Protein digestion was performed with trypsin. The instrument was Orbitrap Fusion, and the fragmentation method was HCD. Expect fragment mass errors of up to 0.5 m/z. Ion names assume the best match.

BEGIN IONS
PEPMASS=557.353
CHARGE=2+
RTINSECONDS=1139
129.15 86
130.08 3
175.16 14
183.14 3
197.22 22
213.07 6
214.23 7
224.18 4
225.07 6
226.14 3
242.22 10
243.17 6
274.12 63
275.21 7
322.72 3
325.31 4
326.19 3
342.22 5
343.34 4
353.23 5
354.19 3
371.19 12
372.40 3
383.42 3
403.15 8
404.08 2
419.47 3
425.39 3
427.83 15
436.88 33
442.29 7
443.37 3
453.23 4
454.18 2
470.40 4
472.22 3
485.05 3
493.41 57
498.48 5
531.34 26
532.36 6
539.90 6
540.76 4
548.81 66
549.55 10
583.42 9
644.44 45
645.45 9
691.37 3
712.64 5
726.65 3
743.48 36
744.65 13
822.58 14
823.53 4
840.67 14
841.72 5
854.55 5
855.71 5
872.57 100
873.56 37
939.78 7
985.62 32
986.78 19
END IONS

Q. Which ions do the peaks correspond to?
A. 175.16 y(1) +R, 274.12 y(2) +V, 403.15 y(3) +E, 531.34 y(4) +K, 644.44 y(5) +I, 322.72 y(5) 2+, 743.48 y(6) +V, 872.57 y(7) +E, 436.88 y(7) 2+, 985.62 y(8) +I, 493.41 y(8) 2+, 242.22 b(2) +KI, 371.19 b(3) +E, 470.40 b(4) +V, 583.42 b(5) +I, 840.67 b(7) +KE, 854.55 y(7)-H2O, 427.83 y(7)-H2O 2+, 224.18 b(2)-H2O, 353.23 b(3)-H2O, 453.23 b(4)-NH3, 822.58 b(7)-H2O, 214.23 a(2), 442.29 a(4), 548.81 parent-H2O 2+, 404.08 y(3) isotope, 532.36 y(4) isotope, 645.45 y(5) isotope, 744.65 y(6) isotope, 841.72 b(7) isotope, 873.56 y(7) isotope, 986.78 y(8) isotope

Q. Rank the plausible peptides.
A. KIEVIKEVR - 99%

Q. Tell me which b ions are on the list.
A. b2, b3, b4, b5 and b7.

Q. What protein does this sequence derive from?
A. Large ribosomal subunit protein bL12 (rplL, A9W8N7), residues 70 to 78.

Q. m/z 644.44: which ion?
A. What appears at m/z 644.44 is y(5), namely the last 5 residues (IKEVR), charge 1+.